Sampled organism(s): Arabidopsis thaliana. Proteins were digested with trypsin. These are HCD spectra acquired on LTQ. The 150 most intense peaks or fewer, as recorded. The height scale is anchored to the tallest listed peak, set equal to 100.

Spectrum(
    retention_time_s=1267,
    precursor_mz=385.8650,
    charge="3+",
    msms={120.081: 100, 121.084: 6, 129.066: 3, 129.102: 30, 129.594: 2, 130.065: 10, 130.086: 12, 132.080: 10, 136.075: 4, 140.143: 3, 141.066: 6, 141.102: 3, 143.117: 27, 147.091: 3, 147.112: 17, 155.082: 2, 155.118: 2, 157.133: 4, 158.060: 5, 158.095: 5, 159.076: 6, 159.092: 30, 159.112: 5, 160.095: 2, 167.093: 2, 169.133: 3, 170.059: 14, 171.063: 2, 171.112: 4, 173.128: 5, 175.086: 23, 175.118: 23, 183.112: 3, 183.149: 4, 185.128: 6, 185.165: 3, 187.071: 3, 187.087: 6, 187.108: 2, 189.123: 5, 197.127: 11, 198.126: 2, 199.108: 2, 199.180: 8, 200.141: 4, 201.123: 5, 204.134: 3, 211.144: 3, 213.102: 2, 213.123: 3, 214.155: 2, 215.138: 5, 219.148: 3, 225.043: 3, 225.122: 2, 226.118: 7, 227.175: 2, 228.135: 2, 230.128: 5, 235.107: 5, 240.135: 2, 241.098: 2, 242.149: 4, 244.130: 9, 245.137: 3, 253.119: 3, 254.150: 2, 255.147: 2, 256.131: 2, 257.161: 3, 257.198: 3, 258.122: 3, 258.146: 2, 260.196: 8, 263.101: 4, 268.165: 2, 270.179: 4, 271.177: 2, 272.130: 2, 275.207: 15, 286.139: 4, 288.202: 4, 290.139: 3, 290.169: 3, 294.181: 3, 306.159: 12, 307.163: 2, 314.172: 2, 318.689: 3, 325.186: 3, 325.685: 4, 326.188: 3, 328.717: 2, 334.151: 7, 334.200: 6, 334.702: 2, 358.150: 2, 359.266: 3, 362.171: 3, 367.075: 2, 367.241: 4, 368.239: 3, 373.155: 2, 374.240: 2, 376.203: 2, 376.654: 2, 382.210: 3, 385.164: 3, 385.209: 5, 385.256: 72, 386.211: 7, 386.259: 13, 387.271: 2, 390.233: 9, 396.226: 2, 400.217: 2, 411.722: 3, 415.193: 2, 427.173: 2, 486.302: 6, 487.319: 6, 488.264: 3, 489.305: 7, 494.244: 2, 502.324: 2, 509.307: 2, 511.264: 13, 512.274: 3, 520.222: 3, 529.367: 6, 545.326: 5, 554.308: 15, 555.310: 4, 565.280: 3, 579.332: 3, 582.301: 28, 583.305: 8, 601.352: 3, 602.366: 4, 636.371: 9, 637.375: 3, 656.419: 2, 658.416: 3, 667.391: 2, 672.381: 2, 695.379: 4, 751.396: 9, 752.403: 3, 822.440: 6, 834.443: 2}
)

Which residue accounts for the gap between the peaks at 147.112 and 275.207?
With a residue mass of 128.095, lysine (K) matches the gap of 128.095.

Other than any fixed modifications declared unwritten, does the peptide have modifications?
Modifications to report: none.

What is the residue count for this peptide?
Its length is 9 residues.

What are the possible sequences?
FWADFVDKK (confident)

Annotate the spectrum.
immonium F (120.08), immonium F+i (121.08), y1-H2O (129.10), y2-NH3^2 (129.59), y1-NH3 (130.09), y1 (147.11), immonium W (159.09), immonium W+i (160.10), y3-NH3^2 (187.11), y2-H2O (257.20), y2 (275.21), a2 (306.16), a2+i (307.16), y5^2 (318.69), b2 (334.15), int(DFV) (362.17), y6^2 (376.20), y3 (390.23), y7^2 (411.72), y4 (489.31), b4 (520.22), y5 (636.37), y5+i (637.38), y6 (751.40), y6+i (752.40), y7 (822.44)

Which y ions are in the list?
y1, y2, y3, y4, y5, y6 and y7.

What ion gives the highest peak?
You are looking at immonium F at m/z 120.081, which corresponds to the immonium ion of phenylalanine.

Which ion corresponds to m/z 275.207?
That peak, m/z 275.207, is y2: the last 2 residues (KK), charge 1+.

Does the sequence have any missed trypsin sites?
Yes, 1; the enzyme did not cut after K8.